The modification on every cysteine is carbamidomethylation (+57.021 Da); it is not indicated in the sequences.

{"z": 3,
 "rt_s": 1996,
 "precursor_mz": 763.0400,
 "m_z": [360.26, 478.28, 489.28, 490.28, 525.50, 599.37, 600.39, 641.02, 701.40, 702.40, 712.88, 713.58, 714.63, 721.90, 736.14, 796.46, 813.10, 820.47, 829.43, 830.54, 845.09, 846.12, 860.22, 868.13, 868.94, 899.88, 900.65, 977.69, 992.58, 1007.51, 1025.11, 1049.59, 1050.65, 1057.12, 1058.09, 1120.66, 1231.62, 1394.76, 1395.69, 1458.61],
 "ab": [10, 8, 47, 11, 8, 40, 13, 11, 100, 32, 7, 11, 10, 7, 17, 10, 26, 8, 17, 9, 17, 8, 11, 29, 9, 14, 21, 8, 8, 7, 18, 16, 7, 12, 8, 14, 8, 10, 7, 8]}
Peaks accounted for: y3 = 360.26, y4 = 489.28, y6 = 701.40, y7 = 829.43, y8 = 992.58, y9 = 1049.59, y10 = 1120.66, y11^2 = 641.02, y14^2 = 845.09, b5 = 599.37, b8 = 1007.51, b12 = 1458.61, b15^2 = 899.88, b18^2 = 1057.12, y4 isotope = 490.28, b5 isotope = 600.39, y6 isotope = 702.40, y7 isotope = 830.54, y9 isotope = 1050.65
Sequence: IRITDNM[Oxidation]FCAGYKPDEGKR [99%]
Calculated monoisotopic mass: 2286.0885 Da
Bonds covered: 10 of 18
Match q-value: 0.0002
From protein: Prothrombin (F2, P00734)
Organism: Homo sapiens

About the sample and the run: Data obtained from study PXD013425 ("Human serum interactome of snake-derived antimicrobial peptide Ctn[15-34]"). The analysed material came from Homo sapiens. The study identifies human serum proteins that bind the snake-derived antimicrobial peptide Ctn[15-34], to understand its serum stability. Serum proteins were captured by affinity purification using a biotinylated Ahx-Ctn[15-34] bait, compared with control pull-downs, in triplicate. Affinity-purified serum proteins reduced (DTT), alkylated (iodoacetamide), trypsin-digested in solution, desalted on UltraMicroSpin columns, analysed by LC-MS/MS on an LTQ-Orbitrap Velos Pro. Digestion of the proteins employed trypsin. Fragmentation was carried out by CID, with LTQ Orbitrap Velos as the instrument. Fragment masses are of low resolution, good to about 0.5 m/z.